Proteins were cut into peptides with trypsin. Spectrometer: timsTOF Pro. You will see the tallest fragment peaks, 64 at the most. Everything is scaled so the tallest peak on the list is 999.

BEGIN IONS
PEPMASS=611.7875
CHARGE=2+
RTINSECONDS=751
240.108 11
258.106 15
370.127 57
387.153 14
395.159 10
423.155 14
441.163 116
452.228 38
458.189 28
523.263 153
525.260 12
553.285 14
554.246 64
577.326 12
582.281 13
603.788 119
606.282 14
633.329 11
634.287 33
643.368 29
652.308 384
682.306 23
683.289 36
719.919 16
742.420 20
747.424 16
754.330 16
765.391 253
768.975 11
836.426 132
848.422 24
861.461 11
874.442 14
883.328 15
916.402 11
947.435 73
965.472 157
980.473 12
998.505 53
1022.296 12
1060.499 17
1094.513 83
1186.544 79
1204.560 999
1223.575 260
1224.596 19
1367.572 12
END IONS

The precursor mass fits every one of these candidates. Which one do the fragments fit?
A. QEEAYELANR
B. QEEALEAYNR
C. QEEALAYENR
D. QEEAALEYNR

The answer is QEEALEAYNR, option B. Tally of matched b and y ions: 7 for A, 10 for B, 8 for C and 8 for D.

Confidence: confident
Fragment annotation: b2 at 258.106 | b3-NH3 at 370.127 | b3 at 387.153 | b4-NH3 at 441.163 | y3 at 452.228 | b4 at 458.189 | y4 at 523.263 | b5-NH3 at 554.246 | y5 at 652.308 | b6-H2O at 682.306 | b6-NH3 at 683.289 | b7-NH3 at 754.330 | y6 at 765.391 | y7 at 836.426 | b8-H2O at 916.402 | y8 at 965.472 | y9 at 1094.513